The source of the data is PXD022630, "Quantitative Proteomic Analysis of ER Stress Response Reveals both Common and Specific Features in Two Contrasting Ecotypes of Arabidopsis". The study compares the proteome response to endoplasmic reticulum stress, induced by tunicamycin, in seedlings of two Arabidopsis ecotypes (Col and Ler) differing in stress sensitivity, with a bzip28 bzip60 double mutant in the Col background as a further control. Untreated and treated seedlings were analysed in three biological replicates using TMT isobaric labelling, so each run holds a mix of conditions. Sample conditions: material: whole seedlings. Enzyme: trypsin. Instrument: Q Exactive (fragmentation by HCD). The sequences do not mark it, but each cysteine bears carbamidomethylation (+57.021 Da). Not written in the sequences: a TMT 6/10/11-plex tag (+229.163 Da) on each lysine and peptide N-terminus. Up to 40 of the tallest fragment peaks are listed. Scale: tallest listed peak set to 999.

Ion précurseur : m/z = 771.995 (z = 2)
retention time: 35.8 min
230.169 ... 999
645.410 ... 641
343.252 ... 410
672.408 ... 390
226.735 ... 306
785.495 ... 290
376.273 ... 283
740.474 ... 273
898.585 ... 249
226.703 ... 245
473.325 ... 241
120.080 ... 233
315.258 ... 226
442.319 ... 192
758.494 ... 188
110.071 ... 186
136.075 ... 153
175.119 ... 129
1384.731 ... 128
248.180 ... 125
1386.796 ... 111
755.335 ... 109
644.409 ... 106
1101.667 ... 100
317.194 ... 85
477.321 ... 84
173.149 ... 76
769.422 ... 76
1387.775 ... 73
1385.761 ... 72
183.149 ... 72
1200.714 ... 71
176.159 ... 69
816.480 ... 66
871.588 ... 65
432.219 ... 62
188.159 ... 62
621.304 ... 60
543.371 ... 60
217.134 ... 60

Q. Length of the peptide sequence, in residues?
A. 10 amino acid residues.

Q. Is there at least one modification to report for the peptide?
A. No.

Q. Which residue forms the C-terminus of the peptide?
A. K (lysine).

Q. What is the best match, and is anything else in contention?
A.
- IVTEILPATK (0.99)

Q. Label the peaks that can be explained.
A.
intact tag: 230.169
a1: 315.258
b1: 343.252
y1: 376.273
b2: 442.319
y2: 477.321
b3: 543.371
a4: 644.409
y4: 645.410
b4: 672.408
y5-H2O: 740.474
y5: 758.494
b5: 785.495
y6: 871.588
b6: 898.585
y8: 1101.667

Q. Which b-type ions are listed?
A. b1, b2, b3, b4, b5 and b6.